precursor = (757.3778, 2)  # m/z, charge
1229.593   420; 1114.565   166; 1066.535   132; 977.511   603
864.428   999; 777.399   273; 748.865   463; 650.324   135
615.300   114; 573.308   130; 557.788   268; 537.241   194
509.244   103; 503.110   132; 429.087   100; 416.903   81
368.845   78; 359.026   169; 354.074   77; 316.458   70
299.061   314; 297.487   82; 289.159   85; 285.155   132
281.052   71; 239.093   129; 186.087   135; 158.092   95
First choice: NAVDHLSGFNVANR (confidence 99%)
Chemical formula: C64H100N22O21 | Precursor error: -1.5 ppm | Intensity explained: 75% | From protein: Splicing factor 3B subunit 6-like protein (At5g12190, Q9FMP4) | Observed mass: 1512.741 Da | Stretches of unproven order: N1-A2, G8-F9, N10-A12, N13-R14
Peak annotations: 158.092 a2; 186.087 b2; 285.155 b3; 289.159 y2; 509.244 a5; 537.241 b5; 557.788 y10^2; 573.308 y5; 615.300 y11^2; 650.324 b6; 748.865 prec-NH3^2; 777.399 y7; 864.428 y8; 977.511 y9; 1114.565 y10; 1229.593 y11

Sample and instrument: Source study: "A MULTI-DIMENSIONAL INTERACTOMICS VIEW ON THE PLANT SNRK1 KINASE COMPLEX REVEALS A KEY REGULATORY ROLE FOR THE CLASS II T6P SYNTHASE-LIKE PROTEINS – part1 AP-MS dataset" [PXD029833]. In terms of species, the sample is from Arabidopsis thaliana. Digestion of the proteins employed trypsin.